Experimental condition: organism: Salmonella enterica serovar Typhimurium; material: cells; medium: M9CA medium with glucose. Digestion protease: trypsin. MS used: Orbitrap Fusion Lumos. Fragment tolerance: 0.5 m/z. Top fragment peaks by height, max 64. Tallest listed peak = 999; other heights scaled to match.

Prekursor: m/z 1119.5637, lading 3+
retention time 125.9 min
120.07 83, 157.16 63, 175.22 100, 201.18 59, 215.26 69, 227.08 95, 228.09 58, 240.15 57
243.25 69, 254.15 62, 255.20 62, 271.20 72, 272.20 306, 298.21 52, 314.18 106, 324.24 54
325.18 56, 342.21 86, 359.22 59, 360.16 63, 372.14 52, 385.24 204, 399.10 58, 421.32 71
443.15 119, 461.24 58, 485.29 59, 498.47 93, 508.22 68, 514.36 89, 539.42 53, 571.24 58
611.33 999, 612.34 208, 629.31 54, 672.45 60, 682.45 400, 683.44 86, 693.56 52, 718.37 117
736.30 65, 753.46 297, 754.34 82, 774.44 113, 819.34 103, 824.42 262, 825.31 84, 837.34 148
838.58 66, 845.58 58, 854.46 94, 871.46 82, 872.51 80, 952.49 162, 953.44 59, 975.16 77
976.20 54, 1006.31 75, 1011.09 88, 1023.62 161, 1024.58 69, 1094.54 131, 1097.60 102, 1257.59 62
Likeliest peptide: ELW(diox)AGM(ox)TPPLLSSFEIEALEAAQAAAPELPR
Estimated confidence: probable
Modifications: dioxidation on W3 and oxidation on M6; Elemental formula: C150H234N36O49S; Calculated mass: 3355.6646 Da; Precursor error: +1.4 ppm; Bond coverage: 18 of 30; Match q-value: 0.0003; Stretches of unproven order: E1-L2, A4-M6, P8-L11, S12-E15, I16-A18, L19-E20
Assigned peaks:
imm(F)	120.07
y1-H2O	157.16
y1	175.22
b2	243.25
y2-H2O	254.15
y2	272.20
y3	385.24
b3-H2O	443.15
b3	461.24
y4	514.36
b5-H2O	571.24
y5	611.33
y5 iso1	612.34
y6	682.45
y6 iso1	683.44
b6-H2O	718.37
b6	736.30
y7	753.46
y7 iso1	754.34
b7-H2O	819.34
y8	824.42
y8 iso1	825.31
b7	837.34
b15-H2O++	845.58
b15++	854.46
y9	952.49
y9 iso1	953.44
b18++	1011.09
y10	1023.62
y10 iso1	1024.58
y11	1094.54
b11	1257.59